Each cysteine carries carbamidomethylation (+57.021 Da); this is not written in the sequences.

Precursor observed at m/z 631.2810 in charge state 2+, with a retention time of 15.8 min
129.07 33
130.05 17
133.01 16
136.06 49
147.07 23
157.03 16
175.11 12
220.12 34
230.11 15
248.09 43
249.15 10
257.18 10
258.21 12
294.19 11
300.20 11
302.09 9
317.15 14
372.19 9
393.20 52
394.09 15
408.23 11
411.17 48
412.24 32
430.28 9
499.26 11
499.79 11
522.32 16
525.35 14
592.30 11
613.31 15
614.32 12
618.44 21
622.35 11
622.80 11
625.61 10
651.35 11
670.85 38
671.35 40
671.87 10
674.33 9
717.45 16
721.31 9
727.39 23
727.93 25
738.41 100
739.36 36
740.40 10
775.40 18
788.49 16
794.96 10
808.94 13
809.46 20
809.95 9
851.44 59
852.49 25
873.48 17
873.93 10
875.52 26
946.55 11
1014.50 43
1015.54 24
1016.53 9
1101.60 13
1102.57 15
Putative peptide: CSYISENNFK (confidence 0.99)
Modified residues: only the fixed ones
Calculated monoisotopic mass: 1260.5445 Da
Share of listed intensity explained: 53%
Species: Nitrosopumilus maritimus
Precursor neutral mass: 1260.547 Da
Order taken from the database: none
Annotation: 147.07 (y_1), 294.19 (y_2), 408.23 (y_3), 522.32 (y_4), 651.35 (y_5), 738.41 (y_6), 851.44 (y_7), 1014.50 (y_8), 1101.60 (y_9), 248.09 (b_2), 411.17 (b_3), 129.07 (y_1-H2O), 721.31 (y_6-NH3), 230.11 (b_2-H2O), 393.20 (b_3-H2O), 133.01 (a_1), 220.12 (a_2), 622.35 (p-H2O++), 136.06 (Imm-Y), 394.09 (b_3-H2O M+1), 739.36 (y_6 M+1), 852.49 (y_7 M+1), 1015.54 (y_8 M+1)

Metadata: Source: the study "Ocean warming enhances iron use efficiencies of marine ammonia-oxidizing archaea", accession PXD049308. This sample is of Nitrosopumilus maritimus SCM1 origin. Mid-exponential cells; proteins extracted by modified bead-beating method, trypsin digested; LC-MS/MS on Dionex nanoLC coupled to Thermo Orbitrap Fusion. Recorded for this sample: strain: SCM1; material: whole cells; medium: trace metal clean medium with 1 mM ammonia. The peptides come from proteins digested with trypsin. Analysis was carried out on Orbitrap Fusion. Fragments were measured at unit resolution, so match them within 0.5 m/z.